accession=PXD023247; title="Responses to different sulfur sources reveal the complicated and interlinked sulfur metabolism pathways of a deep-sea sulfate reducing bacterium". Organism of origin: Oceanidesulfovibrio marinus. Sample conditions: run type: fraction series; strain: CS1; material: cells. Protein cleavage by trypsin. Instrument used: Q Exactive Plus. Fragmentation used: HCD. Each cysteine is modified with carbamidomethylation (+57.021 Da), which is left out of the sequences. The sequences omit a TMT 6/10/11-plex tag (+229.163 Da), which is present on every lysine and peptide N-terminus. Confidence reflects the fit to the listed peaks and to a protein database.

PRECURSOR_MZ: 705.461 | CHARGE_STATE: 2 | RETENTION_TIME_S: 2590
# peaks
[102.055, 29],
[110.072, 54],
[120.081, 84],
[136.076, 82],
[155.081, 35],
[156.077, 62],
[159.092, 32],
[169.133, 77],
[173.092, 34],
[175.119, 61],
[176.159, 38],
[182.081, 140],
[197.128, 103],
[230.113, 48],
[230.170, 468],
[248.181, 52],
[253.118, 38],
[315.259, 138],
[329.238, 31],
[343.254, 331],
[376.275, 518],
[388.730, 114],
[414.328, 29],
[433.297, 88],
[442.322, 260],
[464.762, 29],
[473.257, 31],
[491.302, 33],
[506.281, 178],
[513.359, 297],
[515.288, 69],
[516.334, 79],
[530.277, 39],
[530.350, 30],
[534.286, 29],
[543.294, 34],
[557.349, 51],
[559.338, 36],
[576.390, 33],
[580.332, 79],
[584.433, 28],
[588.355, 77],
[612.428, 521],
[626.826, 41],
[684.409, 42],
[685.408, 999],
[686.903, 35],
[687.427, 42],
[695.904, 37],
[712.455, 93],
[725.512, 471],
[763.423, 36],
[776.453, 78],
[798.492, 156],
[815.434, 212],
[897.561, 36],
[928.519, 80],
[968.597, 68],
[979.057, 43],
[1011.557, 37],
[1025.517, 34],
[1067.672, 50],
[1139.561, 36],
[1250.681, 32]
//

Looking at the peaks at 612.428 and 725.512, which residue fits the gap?
The gap comes to 113.084. The residue that fits is leucine or isoleucine (L/I), residue mass 113.084.

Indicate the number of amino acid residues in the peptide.
9 residues in total.

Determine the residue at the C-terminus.
K, lysine.

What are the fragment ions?
230.170  whole tag
315.259  a1
343.254  b1
376.275  y1
414.328  a2
442.322  b2
491.302  y2
513.359  b3
584.433  a4
588.355  y3
612.428  b4
685.408  y4
725.512  b5
798.492  y5
897.561  y6
968.597  y7
1067.672  y8

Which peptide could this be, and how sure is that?
IVAVIPPDK (99%)

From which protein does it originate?
DNA 3'-5' helicase (DQK91_10835, A0A6P1ZFX8), residues 695 to 703.

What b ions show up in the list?
b1, b2, b3, b4 and b5.

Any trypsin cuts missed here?
No.